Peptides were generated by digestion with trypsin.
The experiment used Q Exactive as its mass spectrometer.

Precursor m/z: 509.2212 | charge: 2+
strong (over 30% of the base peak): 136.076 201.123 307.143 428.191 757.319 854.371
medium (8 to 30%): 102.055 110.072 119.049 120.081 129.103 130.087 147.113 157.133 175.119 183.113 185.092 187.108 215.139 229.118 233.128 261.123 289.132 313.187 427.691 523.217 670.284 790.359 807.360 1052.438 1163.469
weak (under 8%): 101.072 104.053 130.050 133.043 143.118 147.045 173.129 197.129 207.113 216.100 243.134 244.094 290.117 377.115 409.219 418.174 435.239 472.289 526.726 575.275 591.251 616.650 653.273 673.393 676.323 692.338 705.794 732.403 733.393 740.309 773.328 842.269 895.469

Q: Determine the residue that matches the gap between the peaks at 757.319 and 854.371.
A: The residue mass of proline (P) is 97.053, which matches the gap of 97.052.

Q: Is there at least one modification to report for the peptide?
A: Yes, list carbamidomethylation on C7.

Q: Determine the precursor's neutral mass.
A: 1016.428 Da. Working: subtract the proton mass 1.00728 from the m/z, then multiply by 2.

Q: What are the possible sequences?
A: YPSFSEC[Carbamidomethyl]K (confidence 0.99)

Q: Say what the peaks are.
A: 102.055 -> imm. E, 120.081 -> imm. F, 129.103 -> y1-H2O, 130.087 -> y1-NH3, 133.043 -> imm. C(cam), 136.076 -> imm. Y, 147.113 -> y1, 185.092 -> int. PS, 233.128 -> a2, 261.123 -> b2, 289.132 -> y2-H2O, 290.117 -> y2-NH3, 307.143 -> y2, 377.115 -> int. SEC[Carbamidomethyl], 418.174 -> y3-H2O, 427.691 -> y7++, 523.217 -> y4, 670.284 -> y5, 757.319 -> y6, 854.371 -> y7

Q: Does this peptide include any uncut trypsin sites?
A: Missed cleavages: none.

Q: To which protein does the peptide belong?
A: AT21693p (Dmel\CG2127, Q8T8W0), residues 254 to 261; it is shared, with other genes numbering 2.

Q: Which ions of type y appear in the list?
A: y1, y2, y4, y5, y6 and y7.

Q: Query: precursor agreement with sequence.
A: theoretical_mz=509.2209; error=+0.5 ppm.